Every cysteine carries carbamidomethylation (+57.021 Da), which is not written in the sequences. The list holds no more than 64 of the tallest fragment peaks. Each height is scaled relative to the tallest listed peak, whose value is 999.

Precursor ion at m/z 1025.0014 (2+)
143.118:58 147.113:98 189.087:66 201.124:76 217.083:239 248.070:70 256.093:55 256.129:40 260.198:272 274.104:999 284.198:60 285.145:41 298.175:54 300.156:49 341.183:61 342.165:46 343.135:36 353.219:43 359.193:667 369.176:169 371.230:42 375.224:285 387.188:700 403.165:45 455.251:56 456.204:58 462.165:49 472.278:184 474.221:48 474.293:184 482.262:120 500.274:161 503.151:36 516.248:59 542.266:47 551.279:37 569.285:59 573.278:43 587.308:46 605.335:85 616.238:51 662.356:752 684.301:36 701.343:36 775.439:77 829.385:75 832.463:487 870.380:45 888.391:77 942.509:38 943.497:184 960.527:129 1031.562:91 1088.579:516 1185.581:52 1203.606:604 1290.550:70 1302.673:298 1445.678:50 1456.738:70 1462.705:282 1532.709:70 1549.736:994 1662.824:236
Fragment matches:
y1 147.113
a2 189.087
int. IS 201.124
b2 217.083
int. SC 248.070
b3-H2O 256.093
y2 260.198
b3 274.104
int. GLI 284.198
int. EGL 300.156
a4 359.193
b4-H2O 369.176
int. GLIS 371.230
y3 375.224
b4 387.188
int. GMVD 403.165
int. SCVD 462.165
a5 472.278
y4 474.293
b5-H2O 482.262
b5 500.274
b6 587.308
y5 605.335
y6 662.356
y7 775.439
y8 832.463
y9-H2O 942.509
y9-NH3 943.497
y9 960.527
y10 1031.562
y11 1088.579
y12 1203.606
y13 1302.673
y14-NH3 1445.678
y14 1462.705
y15-NH3 1532.709
y15 1549.736
y16 1662.824
ID: SEGLISCVDGAQGIGMVDLK, probability 99%
Mods: only the fixed ones
Formula: C85H145N23O31S2
Monoisotopic mass: 2047.9918 Da
Error: -1.7 ppm
Share of listed intensity explained: 88%
Protein match: Aminotransferase class V domain-containing protein (SMACR_07302, A0A8S8ZNT8)
Protein positions: 212-231
Precursor neutral mass: 2047.988 Da
Residues whose order the peaks leave open: S1-E2

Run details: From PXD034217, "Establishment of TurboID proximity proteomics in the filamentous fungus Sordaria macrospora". The specimen is from Sordaria macrospora. The sample: material: mycelium; medium: Sordaria Westergaard's medium with 50 nM biotin and 40 mg/L arginine; time: 4 days growth; treatment: biotin boost 10 µM, 30 min; extract: biotin affinity purification (Strep-Tactin). The enzyme used for digestion was trypsin. Instrument | Q Exactive HF. Fragment peaks have been charge-reduced to 1+ wherever their charge could be determined.